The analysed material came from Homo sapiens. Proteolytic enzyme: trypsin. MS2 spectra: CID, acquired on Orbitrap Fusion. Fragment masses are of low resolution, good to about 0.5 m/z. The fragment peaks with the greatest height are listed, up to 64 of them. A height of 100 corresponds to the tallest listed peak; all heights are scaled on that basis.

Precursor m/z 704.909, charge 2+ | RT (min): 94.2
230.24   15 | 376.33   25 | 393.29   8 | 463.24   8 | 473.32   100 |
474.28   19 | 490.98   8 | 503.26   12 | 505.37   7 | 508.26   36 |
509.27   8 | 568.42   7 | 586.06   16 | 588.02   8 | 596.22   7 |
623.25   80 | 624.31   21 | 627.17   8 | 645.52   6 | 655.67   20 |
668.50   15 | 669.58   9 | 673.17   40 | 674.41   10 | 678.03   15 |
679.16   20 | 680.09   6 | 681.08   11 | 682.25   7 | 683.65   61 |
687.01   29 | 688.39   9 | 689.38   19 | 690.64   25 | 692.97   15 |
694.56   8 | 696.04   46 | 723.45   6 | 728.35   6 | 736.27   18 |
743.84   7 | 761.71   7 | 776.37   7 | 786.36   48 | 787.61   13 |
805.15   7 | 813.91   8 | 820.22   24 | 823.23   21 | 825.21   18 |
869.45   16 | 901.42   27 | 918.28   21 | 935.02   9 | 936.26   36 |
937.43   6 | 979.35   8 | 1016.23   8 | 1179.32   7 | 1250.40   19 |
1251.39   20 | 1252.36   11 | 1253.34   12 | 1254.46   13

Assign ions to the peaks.
376.33 y1, 473.32 y2, 586.06 y3, 673.17 y4, 786.36 y5, 901.42 y6, 1016.23 y7, 393.29 b1, 508.26 b2, 623.25 b3, 736.27 b4, 823.23 b5, 936.26 b6, 568.42 y3-H2O, 805.15 b5-H2O, 918.28 b6-H2O, 696.04 precursor-H2O 2+, 474.28 y2 13C, 509.27 b2 13C, 624.31 b3 13C, 937.43 b6 13C

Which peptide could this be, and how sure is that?
* [TMT6plex]-YDDISLPK[TMT6plex] (99%)

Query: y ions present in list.
y1, y2, y3, y4, y5, y6 and y7.

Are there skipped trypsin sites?
No, none.

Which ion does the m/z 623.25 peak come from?
The peak at m/z 623.25 belongs to b3, i.e. the first 3 residues (YDD), charge 1+.

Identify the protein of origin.
Suppressor of tumorigenicity 7 protein (ST7, Q9NRC1), residues 358 to 365 (not unique: other genes encoding it, 1).